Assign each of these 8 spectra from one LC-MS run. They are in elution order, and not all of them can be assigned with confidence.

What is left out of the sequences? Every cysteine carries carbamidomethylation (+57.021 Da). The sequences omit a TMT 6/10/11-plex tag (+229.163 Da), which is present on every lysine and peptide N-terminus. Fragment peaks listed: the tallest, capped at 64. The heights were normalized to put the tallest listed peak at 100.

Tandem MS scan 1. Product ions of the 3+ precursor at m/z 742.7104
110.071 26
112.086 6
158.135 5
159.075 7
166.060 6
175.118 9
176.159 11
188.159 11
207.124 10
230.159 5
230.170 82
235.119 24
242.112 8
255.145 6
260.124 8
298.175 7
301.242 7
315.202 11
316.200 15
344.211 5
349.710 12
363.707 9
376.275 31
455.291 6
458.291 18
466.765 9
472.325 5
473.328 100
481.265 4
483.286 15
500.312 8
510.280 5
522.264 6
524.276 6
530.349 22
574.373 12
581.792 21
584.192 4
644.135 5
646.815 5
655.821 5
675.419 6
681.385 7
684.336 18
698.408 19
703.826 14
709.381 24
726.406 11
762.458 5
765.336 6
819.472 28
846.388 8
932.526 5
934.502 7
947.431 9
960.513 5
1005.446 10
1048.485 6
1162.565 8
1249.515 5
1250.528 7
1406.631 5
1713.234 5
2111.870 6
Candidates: {"NRPEPHSDEN[Deamidated]GSTTPK picked at isotope +1": 0.90}
Explained intensity: 61%
Ions assigned:
110.071 26 H immonium
112.086 6 R-NH3 immonium
158.135 5 n/a
159.075 7 n/a
166.060 6 n/a
175.118 9 n/a
176.159 11 n/a
188.159 11 n/a
207.124 10 internal PH-CO
230.159 5 n/a
230.170 82 intact tag
235.119 24 internal PH
242.112 8 n/a
255.145 6 n/a
260.124 8 n/a
298.175 7 n/a
301.242 7 n/a
315.202 11 n/a
316.200 15 n/a
344.211 5 b1
349.710 12 n/a
363.707 9 b4 2+
376.275 31 y1
455.291 6 n/a
458.291 18 n/a
466.765 9 n/a
472.325 5 n/a
473.328 100 y2
481.265 4 n/a
483.286 15 b2-NH3
500.312 8 b2
510.280 5 n/a
522.264 6 n/a
524.276 6 b7 2+
530.349 22 n/a
574.373 12 y3
581.792 21 b8 2+
584.192 4 n/a
644.135 5 n/a
646.815 5 n/a
655.821 5 n/a
675.419 6 y4
681.385 7 n/a
684.336 18 n/a
698.408 19 a4
703.826 14 b10 2+
709.381 24 b4-NH3
726.406 11 b4
762.458 5 y5
765.336 6 n/a
819.472 28 y6
846.388 8 n/a
932.526 5 a6
934.502 7 y7
947.431 9 n/a
960.513 5 b6
1005.446 10 n/a
1048.485 6 n/a
1162.565 8 b8
1249.515 5 n/a
1250.528 7 n/a
1406.631 5 b10
1713.234 5 n/a
2111.870 6 n/a

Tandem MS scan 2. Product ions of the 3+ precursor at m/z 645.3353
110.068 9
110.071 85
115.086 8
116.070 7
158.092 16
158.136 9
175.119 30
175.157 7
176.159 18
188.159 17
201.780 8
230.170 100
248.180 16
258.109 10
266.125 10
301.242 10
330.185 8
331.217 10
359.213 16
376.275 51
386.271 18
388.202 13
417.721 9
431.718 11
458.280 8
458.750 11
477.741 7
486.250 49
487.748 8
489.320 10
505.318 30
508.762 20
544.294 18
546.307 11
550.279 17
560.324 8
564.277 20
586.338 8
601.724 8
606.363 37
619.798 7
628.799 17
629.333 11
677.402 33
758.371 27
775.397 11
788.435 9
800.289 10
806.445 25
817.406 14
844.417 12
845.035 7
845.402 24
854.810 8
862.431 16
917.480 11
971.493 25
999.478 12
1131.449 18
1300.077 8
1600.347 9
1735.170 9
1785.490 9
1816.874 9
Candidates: {"RMEESHQEATEK picked at isotope +1": 0.99}
Explained intensity: 55%; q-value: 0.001
Ions assigned:
110.068 9 n/a
110.071 85 H immonium
115.086 8 n/a
116.070 7 n/a
158.092 16 n/a
158.136 9 n/a
175.119 30 n/a
175.157 7 n/a
176.159 18 n/a
188.159 17 n/a
201.780 8 n/a
230.170 100 intact tag
248.180 16 n/a
258.109 10 internal QE
266.125 10 internal HQ
301.242 10 n/a
330.185 8 n/a
331.217 10 n/a
359.213 16 n/a
376.275 51 y1
386.271 18 b1
388.202 13 b4 2+
417.721 9 n/a
431.718 11 b5 2+
458.280 8 n/a
458.750 11 y6-H2O 2+
477.741 7 n/a
486.250 49 n/a
487.748 8 n/a
489.320 10 a2
505.318 30 y2
508.762 20 n/a
544.294 18 n/a
546.307 11 n/a
550.279 17 n/a
560.324 8 n/a
564.277 20 b7 2+
586.338 8 n/a
601.724 8 n/a
606.363 37 y3
619.798 7 b8-H2O 2+
628.799 17 b8 2+
629.333 11 b3-NH3
677.402 33 y4
758.371 27 b4-NH3
775.397 11 b4
788.435 9 y5-H2O
800.289 10 n/a
806.445 25 y5
817.406 14 n/a
844.417 12 b5-H2O
845.035 7 n/a
845.402 24 b5-NH3
854.810 8 n/a
862.431 16 b5
917.480 11 y6-NH3
971.493 25 n/a
999.478 12 n/a
1131.449 18 n/a
1300.077 8 n/a
1600.347 9 n/a
1735.170 9 n/a
1785.490 9 n/a
1816.874 9 n/a

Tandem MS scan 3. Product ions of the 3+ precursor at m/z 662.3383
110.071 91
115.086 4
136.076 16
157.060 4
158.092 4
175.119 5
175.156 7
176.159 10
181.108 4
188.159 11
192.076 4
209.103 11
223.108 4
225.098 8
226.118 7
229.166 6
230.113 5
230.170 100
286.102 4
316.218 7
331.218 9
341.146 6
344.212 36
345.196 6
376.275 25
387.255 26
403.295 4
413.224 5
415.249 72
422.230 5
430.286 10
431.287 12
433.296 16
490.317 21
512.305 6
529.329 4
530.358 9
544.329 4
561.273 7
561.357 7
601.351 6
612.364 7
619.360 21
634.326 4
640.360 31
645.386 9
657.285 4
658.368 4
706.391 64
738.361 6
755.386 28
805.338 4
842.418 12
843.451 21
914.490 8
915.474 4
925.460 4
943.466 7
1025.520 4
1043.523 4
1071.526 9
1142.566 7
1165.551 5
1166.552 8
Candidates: {"NAPQN[Deamidated]STQAHSENK": 0.99}
Explained intensity: 77%; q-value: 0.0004
Ions assigned:
110.071 91 H immonium
115.086 4 n/a
136.076 16 n/a
157.060 4 n/a
158.092 4 n/a
175.119 5 n/a
175.156 7 n/a
176.159 10 n/a
181.108 4 internal AH-CO
188.159 11 n/a
192.076 4 n/a
209.103 11 internal AH
223.108 4 n/a
225.098 8 internal HS
226.118 7 internal PQ
229.166 6 n/a
230.113 5 internal TQ
230.170 100 intact tag
286.102 4 n/a
316.218 7 a1
331.218 9 n/a
341.146 6 internal PQN[Deamidated]
344.212 36 b1
345.196 6 n/a
376.275 25 y1
387.255 26 a2
403.295 4 n/a
413.224 5 y5-H2O 2+
415.249 72 b2
422.230 5 y5 2+
430.286 10 n/a
431.287 12 n/a
433.296 16 n/a
490.317 21 y2
512.305 6 b3
529.329 4 n/a
530.358 9 n/a
544.329 4 n/a
561.273 7 n/a
561.357 7 n/a
601.351 6 y3-H2O
612.364 7 a4
619.360 21 y3
634.326 4 n/a
640.360 31 b4
645.386 9 n/a
657.285 4 internal PQN[Deamidated]STQ
658.368 4 n/a
706.391 64 y4
738.361 6 b5-NH3
755.386 28 b5
805.338 4 n/a
842.418 12 b6
843.451 21 y5
914.490 8 y6
915.474 4 a7
925.460 4 b7-H2O
943.466 7 b7
1025.520 4 y7-NH3
1043.523 4 a8
1071.526 9 b8
1142.566 7 b9
1165.551 5 n/a
1166.552 8 n/a

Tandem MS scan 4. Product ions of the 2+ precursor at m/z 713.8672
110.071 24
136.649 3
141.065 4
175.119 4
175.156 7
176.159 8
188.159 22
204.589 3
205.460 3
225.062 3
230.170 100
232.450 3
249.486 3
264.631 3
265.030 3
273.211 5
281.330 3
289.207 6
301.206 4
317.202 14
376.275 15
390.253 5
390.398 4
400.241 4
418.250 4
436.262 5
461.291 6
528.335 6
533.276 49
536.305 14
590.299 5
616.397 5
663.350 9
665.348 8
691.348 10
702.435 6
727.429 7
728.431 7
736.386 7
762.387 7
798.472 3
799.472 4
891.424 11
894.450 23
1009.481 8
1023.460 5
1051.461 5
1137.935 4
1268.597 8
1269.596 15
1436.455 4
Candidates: {"STN[Deamidated]GTAECK": 0.99}
Explained intensity: 62%; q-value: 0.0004
Ions assigned:
110.071 24 n/a
136.649 3 n/a
141.065 4 n/a
175.119 4 n/a
175.156 7 n/a
176.159 8 n/a
188.159 22 n/a
204.589 3 n/a
205.460 3 n/a
225.062 3 n/a
230.170 100 intact tag
232.450 3 n/a
249.486 3 n/a
264.631 3 n/a
265.030 3 n/a
273.211 5 n/a
281.330 3 n/a
289.207 6 a1
301.206 4 n/a
317.202 14 b1
376.275 15 y1
390.253 5 a2
390.398 4 n/a
400.241 4 b2-H2O
418.250 4 b2
436.262 5 n/a
461.291 6 n/a
528.335 6 n/a
533.276 49 b3
536.305 14 y2
590.299 5 b4
616.397 5 n/a
663.350 9 a5
665.348 8 y3
691.348 10 b5
702.435 6 n/a
727.429 7 n/a
728.431 7 n/a
736.386 7 y4
762.387 7 b6
798.472 3 n/a
799.472 4 n/a
891.424 11 b7
894.450 23 y6
1009.481 8 y7
1023.460 5 a8
1051.461 5 b8
1137.935 4 n/a
1268.597 8 n/a
1269.596 15 n/a
1436.455 4 n/a

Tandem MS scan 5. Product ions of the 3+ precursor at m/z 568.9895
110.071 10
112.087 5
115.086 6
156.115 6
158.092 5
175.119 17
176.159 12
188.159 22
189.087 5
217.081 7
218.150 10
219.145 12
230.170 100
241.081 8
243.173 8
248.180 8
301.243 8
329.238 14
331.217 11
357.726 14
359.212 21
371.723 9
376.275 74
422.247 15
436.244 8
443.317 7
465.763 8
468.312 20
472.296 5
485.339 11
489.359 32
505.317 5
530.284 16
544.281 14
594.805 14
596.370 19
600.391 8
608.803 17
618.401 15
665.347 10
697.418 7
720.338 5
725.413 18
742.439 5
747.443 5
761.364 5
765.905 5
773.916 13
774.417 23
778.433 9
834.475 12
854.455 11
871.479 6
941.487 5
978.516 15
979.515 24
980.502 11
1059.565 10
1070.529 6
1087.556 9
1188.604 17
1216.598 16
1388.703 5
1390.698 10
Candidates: {"VRQEESEQ[Deamidated]IK": 0.99}
Explained intensity: 58%; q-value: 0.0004
Ions assigned:
110.071 10 n/a
112.087 5 R-NH3 immonium
115.086 6 n/a
156.115 6 n/a
158.092 5 n/a
175.119 17 n/a
176.159 12 n/a
188.159 22 n/a
189.087 5 internal ES-CO
217.081 7 internal ES
218.150 10 n/a
219.145 12 n/a
230.170 100 intact tag
241.081 8 n/a
243.173 8 b2 2+
248.180 8 n/a
301.243 8 a1
329.238 14 b1
331.217 11 n/a
357.726 14 n/a
359.212 21 n/a
371.723 9 b4 2+
376.275 74 y1
422.247 15 n/a
436.244 8 b5 2+
443.317 7 n/a
465.763 8 n/a
468.312 20 b2-NH3
472.296 5 n/a
485.339 11 b2
489.359 32 y2
505.317 5 n/a
530.284 16 n/a
544.281 14 b7 2+
594.805 14 n/a
596.370 19 b3-NH3
600.391 8 y3-H2O
608.803 17 b8 2+
618.401 15 y3
665.347 10 b9 2+
697.418 7 n/a
720.338 5 n/a
725.413 18 b4-NH3
742.439 5 b4
747.443 5 y4
761.364 5 n/a
765.905 5 n/a
773.916 13 n/a
774.417 23 n/a
778.433 9 n/a
834.475 12 y5
854.455 11 b5-NH3
871.479 6 b5
941.487 5 b6-NH3
978.516 15 n/a
979.515 24 n/a
980.502 11 n/a
1059.565 10 a7
1070.529 6 b7-NH3
1087.556 9 b7
1188.604 17 a8
1216.598 16 b8
1388.703 5 n/a
1390.698 10 n/a

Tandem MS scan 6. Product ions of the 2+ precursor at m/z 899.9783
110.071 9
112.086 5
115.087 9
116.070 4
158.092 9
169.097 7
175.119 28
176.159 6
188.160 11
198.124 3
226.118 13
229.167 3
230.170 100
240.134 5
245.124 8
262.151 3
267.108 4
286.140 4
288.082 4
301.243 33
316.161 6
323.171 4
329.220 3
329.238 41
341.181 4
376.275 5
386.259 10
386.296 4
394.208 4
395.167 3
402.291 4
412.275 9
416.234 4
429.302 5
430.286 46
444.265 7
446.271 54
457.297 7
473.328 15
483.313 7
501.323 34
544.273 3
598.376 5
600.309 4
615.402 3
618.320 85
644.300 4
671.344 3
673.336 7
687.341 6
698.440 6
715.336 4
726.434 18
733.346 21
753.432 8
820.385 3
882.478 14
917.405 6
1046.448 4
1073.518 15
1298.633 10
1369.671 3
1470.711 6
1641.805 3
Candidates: {"VTAPQPAATN[Deamidated]GDLASR": 0.99}
Explained intensity: 80%; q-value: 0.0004
Ions assigned:
110.071 9 n/a
112.086 5 R-NH3 immonium
115.087 9 n/a
116.070 4 n/a
158.092 9 y1-NH3
169.097 7 internal AP
175.119 28 y1
176.159 6 n/a
188.160 11 n/a
198.124 3 internal PQ-CO
226.118 13 internal PQ
229.167 3 n/a
230.170 100 intact tag
240.134 5 internal PAA
245.124 8 y2-NH3
262.151 3 y2
267.108 4 n/a
286.140 4 internal GDL
288.082 4 internal N[Deamidated]GD
301.243 33 a1
316.161 6 y3-NH3
323.171 4 internal PQP
329.220 3 n/a
329.238 41 b1
341.181 4 internal PAAT
376.275 5 n/a
386.259 10 n/a
386.296 4 n/a
394.208 4 internal APQP
395.167 3 n/a
402.291 4 a2
412.275 9 b2-H2O
416.234 4 n/a
429.302 5 n/a
430.286 46 b2
444.265 7 n/a
446.271 54 y4
457.297 7 n/a
473.328 15 a3
483.313 7 b3-H2O
501.323 34 b3
544.273 3 y5-NH3
598.376 5 b4
600.309 4 y6-H2O
615.402 3 n/a
618.320 85 y6
644.300 4 n/a
671.344 3 n/a
673.336 7 n/a
687.341 6 n/a
698.440 6 a5
715.336 4 y7-H2O
726.434 18 b5
733.346 21 y7
753.432 8 n/a
820.385 3 n/a
882.478 14 n/a
917.405 6 n/a
1046.448 4 n/a
1073.518 15 y11
1298.633 10 y13
1369.671 3 y14
1470.711 6 y15
1641.805 3 n/a

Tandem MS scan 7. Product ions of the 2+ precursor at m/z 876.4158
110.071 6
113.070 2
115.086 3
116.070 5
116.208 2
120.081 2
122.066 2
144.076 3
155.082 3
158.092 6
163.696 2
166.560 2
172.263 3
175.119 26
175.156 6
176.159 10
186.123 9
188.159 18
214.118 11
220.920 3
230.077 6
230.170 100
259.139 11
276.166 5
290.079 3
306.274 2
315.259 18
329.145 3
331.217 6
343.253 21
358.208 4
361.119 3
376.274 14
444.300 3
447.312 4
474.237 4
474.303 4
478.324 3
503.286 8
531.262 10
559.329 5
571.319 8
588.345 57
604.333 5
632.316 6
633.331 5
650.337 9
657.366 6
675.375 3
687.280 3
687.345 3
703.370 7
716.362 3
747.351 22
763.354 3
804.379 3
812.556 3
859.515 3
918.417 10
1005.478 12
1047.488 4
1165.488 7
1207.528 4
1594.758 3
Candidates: {"LCEN[Deamidated]GNMN[Deamidated]NVVTR": 0.98}
Explained intensity: 66%; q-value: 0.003
Ions assigned:
110.071 6 n/a
113.070 2 n/a
115.086 3 n/a
116.070 5 n/a
116.208 2 n/a
120.081 2 n/a
122.066 2 n/a
144.076 3 n/a
155.082 3 n/a
158.092 6 y1-NH3
163.696 2 n/a
166.560 2 n/a
172.263 3 n/a
175.119 26 y1
175.156 6 n/a
176.159 10 n/a
186.123 9 internal NV-CO
188.159 18 n/a
214.118 11 internal NV
220.920 3 n/a
230.077 6 internal N[Deamidated]N
230.170 100 intact tag
259.139 11 y2-NH3
276.166 5 y2
290.079 3 internal CE
306.274 2 n/a
315.259 18 a1
329.145 3 internal N[Deamidated]NV
331.217 6 n/a
343.253 21 b1
358.208 4 y3-NH3
361.119 3 internal NMN[Deamidated]
376.274 14 n/a
444.300 3 n/a
447.312 4 n/a
474.237 4 n/a
474.303 4 y4
478.324 3 n/a
503.286 8 b2
531.262 10 n/a
559.329 5 n/a
571.319 8 y5-NH3
588.345 57 y5
604.333 5 a3
632.316 6 n/a
633.331 5 n/a
650.337 9 n/a
657.366 6 n/a
675.375 3 n/a
687.280 3 n/a
687.345 3 n/a
703.370 7 y6
716.362 3 n/a
747.351 22 b4
763.354 3 n/a
804.379 3 b5
812.556 3 n/a
859.515 3 n/a
918.417 10 b6
1005.478 12 y9
1047.488 4 n/a
1165.488 7 n/a
1207.528 4 n/a
1594.758 3 n/a

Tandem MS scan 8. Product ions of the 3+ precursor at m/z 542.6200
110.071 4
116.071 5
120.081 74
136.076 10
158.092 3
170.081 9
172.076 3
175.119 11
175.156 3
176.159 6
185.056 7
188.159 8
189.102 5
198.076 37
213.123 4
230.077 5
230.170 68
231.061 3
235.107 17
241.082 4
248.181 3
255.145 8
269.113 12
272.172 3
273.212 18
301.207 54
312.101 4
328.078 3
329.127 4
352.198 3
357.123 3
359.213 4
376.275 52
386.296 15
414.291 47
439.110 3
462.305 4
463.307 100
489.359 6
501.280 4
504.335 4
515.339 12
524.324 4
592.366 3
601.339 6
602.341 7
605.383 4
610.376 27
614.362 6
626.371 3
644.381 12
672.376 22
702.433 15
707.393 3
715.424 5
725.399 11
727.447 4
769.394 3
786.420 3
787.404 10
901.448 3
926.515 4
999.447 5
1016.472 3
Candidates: {"AIEEN[Deamidated]NN[Deamidated]FSK": 0.55, "ALEEN[Deamidated]NN[Deamidated]FSK": 0.30, "AIEENN[Deamidated]N[Deamidated]FSK": 0.15}
Ions assigned for the first candidate:
110.071 4 n/a
116.071 5 n/a
120.081 74 F immonium
136.076 10 n/a
158.092 3 n/a
170.081 9 n/a
172.076 3 n/a
175.119 11 n/a
175.156 3 n/a
176.159 6 n/a
185.056 7 n/a
188.159 8 n/a
189.102 5 n/a
198.076 37 n/a
213.123 4 n/a
230.077 5 internal N[Deamidated]N
230.170 68 intact tag
231.061 3 n/a
235.107 17 internal FS
241.082 4 n/a
248.181 3 n/a
255.145 8 n/a
269.113 12 n/a
272.172 3 n/a
273.212 18 a1
301.207 54 b1
312.101 4 n/a
328.078 3 n/a
329.127 4 n/a
352.198 3 n/a
357.123 3 n/a
359.213 4 n/a
376.275 52 y1
386.296 15 a2
414.291 47 b2
439.110 3 n/a
462.305 4 n/a
463.307 100 y2
489.359 6 n/a
501.280 4 n/a
504.335 4 n/a
515.339 12 a3
524.324 4 n/a
592.366 3 y3-H2O
601.339 6 n/a
602.341 7 n/a
605.383 4 n/a
610.376 27 y3
614.362 6 n/a
626.371 3 n/a
644.381 12 a4
672.376 22 b4
702.433 15 n/a
707.393 3 y4-H2O
715.424 5 n/a
725.399 11 y4
727.447 4 n/a
769.394 3 b5-H2O
786.420 3 n/a
787.404 10 b5
901.448 3 b6
926.515 4 n/a
999.447 5 b7-NH3
1016.472 3 b7

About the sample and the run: The sample comes from Homo sapiens. Recorded for this sample: strain: KKU-213; material: biliary tract cancer cells; extract: whole proteome. Digest: trypsin. For these measurements the instrument was Q Exactive.